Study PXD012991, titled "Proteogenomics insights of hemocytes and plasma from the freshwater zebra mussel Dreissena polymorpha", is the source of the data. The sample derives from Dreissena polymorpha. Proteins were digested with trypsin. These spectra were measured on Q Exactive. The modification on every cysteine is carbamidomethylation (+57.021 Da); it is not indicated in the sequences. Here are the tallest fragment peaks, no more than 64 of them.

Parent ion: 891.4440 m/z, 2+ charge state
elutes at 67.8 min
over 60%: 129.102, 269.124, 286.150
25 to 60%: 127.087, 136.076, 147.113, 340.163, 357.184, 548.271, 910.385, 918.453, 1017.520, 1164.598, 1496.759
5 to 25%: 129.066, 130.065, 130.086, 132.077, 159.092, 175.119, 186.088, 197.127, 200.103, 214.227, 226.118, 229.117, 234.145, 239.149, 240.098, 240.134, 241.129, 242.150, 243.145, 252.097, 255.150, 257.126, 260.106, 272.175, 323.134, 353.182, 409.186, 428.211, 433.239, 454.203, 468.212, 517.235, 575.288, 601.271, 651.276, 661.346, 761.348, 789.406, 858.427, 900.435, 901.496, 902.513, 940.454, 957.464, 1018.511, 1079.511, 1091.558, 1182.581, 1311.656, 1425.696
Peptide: NK[+43.0058]ANFFVEQIDAQKS - 90%
Modified residues: carbamylation on K2
Formula: C78H120N22O26
Calculated monoisotopic mass: 1780.8744 Da
Precursor error: -0.5 ppm
Explained intensity: 48%
Bond coverage: 11 of 14
Ions assigned: 234.15 y2 +KS, 433.24 y4 +AQ, 548.27 y5 +D, 661.35 y6 +I, 789.41 y7 +Q, 918.45 y8 +E, 1017.52 y9 +V, 1164.60 y10 +F, 1311.66 y11 +F, 1425.70 y12 +N, 1496.76 y13 +A, 286.15 b2 +NK[+43.0058], 357.18 b3 +A, 900.44 y8-H2O, 269.12 b2-NH3, 340.16 b3-NH3, 454.20 b4-NH3, 601.27 b5-NH3, 186.09 int AN, 200.10 int AQ, 229.12 int VE, 242.15 int QI, 243.15 int K[+43.0058]A, 409.19 int NFF, 428.21 int QIDA